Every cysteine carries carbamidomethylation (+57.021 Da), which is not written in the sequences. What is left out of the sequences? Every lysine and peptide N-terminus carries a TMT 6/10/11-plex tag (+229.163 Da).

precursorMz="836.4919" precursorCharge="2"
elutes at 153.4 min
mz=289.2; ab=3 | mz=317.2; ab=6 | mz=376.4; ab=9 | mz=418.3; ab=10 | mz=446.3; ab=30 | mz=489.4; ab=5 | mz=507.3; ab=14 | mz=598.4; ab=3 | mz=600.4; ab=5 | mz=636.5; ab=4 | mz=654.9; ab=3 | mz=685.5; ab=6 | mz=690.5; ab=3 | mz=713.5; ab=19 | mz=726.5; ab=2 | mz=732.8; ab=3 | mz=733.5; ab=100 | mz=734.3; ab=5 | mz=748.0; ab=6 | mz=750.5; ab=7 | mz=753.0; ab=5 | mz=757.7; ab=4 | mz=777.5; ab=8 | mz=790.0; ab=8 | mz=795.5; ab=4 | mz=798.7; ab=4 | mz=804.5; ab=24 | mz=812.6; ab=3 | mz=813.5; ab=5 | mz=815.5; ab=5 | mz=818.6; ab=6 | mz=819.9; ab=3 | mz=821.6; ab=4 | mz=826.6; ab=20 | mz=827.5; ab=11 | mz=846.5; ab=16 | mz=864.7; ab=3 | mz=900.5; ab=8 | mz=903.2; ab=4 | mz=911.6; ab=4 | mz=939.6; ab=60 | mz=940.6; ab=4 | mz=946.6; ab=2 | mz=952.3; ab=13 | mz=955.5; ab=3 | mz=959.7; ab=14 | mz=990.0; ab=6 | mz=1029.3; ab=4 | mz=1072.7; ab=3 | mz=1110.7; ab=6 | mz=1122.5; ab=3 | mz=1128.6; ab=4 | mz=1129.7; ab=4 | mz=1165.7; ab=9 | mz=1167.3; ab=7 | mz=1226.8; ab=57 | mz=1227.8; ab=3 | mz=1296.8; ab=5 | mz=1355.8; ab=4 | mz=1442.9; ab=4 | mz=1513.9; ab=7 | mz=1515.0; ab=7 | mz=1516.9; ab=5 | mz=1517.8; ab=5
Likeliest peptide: SEPGLLIPEMK
Match confidence: almost certain, 99%
PTMs: only the fixed ones | Monoisotopic mass: 1670.9683 Da | Mass error: +0.6 ppm | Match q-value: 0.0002 | Protein match: Pleckstrin homology domain-containing family M member 2 (PLEKHM2, Q8IWE5) | Protein positions: 389-399 | Order not fixed by the main ion series: none
Peak labels: 733.5: y4 | 939.6: b7 | 1226.8: y9 | 446.3: b2 | 826.6: b6 | 713.5: b5 | 846.5: y5 | 959.7: y6 | 507.3: y2 | 418.3: a2 | 376.4: y1 | 1165.7: b9 | 685.5: a5 | 317.2: b1 | 1296.8: b10 | 489.4: y2-H2O | 600.4: b4 | 734.3: y4 M+1 | 636.5: y3 | 1355.8: y10 | 1129.7: y8 | 940.6: b7 M+1 | 911.6: a7 | 1227.8: y9 M+1 | 289.2: a1 | 1072.7: y7

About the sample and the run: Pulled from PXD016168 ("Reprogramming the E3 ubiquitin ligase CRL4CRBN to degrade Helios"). The sample is from Homo sapiens. Experimental condition: run type: fraction series; strain: Jurkat; material: cells; health: T-cell acute lymphoblastic leukemia cell line; time: 4 hours; tmt channels: vehicle (DMSO) x3, ALV1 1 µM, ALV2 1 µM; fraction: 24. The enzyme used for digestion was trypsin. The spectra come from Orbitrap Fusion Lumos, and fragmentation was by CID. Fragment tolerance: 0.5 m/z.